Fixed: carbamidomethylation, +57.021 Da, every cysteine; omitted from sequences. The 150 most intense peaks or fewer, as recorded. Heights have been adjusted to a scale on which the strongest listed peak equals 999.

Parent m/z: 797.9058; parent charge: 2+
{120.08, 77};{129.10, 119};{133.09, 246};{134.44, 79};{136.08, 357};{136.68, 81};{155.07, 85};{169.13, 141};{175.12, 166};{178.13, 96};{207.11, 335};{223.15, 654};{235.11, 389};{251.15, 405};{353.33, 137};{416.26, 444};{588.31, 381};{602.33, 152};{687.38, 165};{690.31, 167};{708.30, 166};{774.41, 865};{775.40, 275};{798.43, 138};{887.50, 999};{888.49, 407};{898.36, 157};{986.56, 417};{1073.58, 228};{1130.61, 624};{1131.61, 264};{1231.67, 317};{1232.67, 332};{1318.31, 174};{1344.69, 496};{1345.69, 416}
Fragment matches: y(1) 175.12 | y(4) 416.26 | y(6) 588.31 | y(7) 687.38 | y(8) 774.41 | y(9) 887.50 | y(10) 986.56 | y(11) 1073.58 | y(12) 1130.61 | y(13) 1231.67 | b(2) 235.11 | b(7)-H2O 690.31 | a(2) 207.11 | imm Y 136.08 | y(12) M+1 1131.61 | y(13) M+1 1232.67
Top hit: YAETGSVISVGDGIAR
Match confidence: 99%
Other candidates: none found
Mods: none; Calculated monoisotopic mass: 1593.7999 Da; Share of listed intensity explained: 59%; Cleavages seen: 11 of 15; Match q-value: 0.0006; Precursor neutral mass: 1593.797 Da

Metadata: Recorded for this sample: organism: bacterioplankton community (unclassified bacteria); material: seawater, 0.2-3 µm filter fraction (free-living bacteria); setting: coastal North Sea, 1 m depth, spring phytoplankton bloom; time: sampling day 7; time of day: 9 pm (late); fraction: gel slice 20. The protease here was trypsin. The mass spectrometer used was Q Exactive, with HCD as the fragmentation method.